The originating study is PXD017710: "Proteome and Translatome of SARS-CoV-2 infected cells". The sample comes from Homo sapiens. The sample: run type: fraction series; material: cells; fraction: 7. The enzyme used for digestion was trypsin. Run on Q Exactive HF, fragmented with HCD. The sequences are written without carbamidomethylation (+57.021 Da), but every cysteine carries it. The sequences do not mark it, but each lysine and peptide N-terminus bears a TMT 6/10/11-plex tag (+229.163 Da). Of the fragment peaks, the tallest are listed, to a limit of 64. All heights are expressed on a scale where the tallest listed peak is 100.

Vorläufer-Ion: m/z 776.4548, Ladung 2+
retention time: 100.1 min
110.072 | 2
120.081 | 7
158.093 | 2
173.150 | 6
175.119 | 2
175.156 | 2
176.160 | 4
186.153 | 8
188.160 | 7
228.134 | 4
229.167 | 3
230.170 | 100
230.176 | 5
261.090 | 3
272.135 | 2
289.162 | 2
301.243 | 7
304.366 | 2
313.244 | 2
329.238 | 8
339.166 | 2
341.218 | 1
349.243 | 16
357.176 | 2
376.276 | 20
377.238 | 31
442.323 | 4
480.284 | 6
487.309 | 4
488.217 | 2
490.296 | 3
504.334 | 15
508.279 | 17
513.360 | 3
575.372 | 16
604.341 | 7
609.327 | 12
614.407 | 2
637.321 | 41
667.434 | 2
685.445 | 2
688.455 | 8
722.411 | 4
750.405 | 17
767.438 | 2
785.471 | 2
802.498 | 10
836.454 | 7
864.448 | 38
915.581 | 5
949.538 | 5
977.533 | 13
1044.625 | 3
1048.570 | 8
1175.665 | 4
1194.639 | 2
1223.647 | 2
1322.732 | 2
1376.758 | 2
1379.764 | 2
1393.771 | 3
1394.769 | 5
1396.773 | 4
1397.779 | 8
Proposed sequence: FMELNLAQK, probability 0.99
PTMs: only the fixed ones
Formula: C65[13C]8H120N14[15N]2O18S
Theoretical neutral mass: 1550.8896 Da
From protein: Prefoldin subunit 3 (VBP1, P61758)
Protein's organism: Homo sapiens
Order not shown by the fragments: none
Peak assignments:
110.072 | 2 ?
120.081 | 7 F immonium
158.093 | 2 ?
173.150 | 6 ?
175.119 | 2 ?
175.156 | 2 ?
176.160 | 4 ?
186.153 | 8 ?
188.160 | 7 ?
228.134 | 4 int. LN
229.167 | 3 ?
230.170 | 100 whole tag
230.176 | 5 ?
261.090 | 3 int. ME
272.135 | 2 ?
289.162 | 2 ?
301.243 | 7 ?
304.366 | 2 ?
313.244 | 2 ?
329.238 | 8 ?
339.166 | 2 int. ELN-H2O
341.218 | 1 int. LNL
349.243 | 16 a1
357.176 | 2 int. ELN
376.276 | 20 y1
377.238 | 31 b1
442.323 | 4 ?
480.284 | 6 a2
487.309 | 4 y2-NH3
488.217 | 2 int. MELN
490.296 | 3 ?
504.334 | 15 y2
508.279 | 17 b2
513.360 | 3 ?
575.372 | 16 y3
604.341 | 7 ?
609.327 | 12 a3
614.407 | 2 ?
637.321 | 41 b3
667.434 | 2 ?
685.445 | 2 ?
688.455 | 8 y4
722.411 | 4 a4
750.405 | 17 b4
767.438 | 2 ?
785.471 | 2 y5-NH3
802.498 | 10 y5
836.454 | 7 a5
864.448 | 38 b5
915.581 | 5 y6
949.538 | 5 a6
977.533 | 13 b6
1044.625 | 3 y7
1048.570 | 8 b7
1175.665 | 4 y8
1194.639 | 2 ?
1223.647 | 2 ?
1322.732 | 2 ?
1376.758 | 2 ?
1379.764 | 2 ?
1393.771 | 3 ?
1394.769 | 5 ?
1396.773 | 4 ?
1397.779 | 8 ?
Likely also present: VLATAFDTTLGGR, charge 2, m/z 775.94; its peaks: y1 175.119, y3 289.162, b2 442.323, b3 513.360, y6 604.341, b4 614.407, b5 685.445, b12 1376.758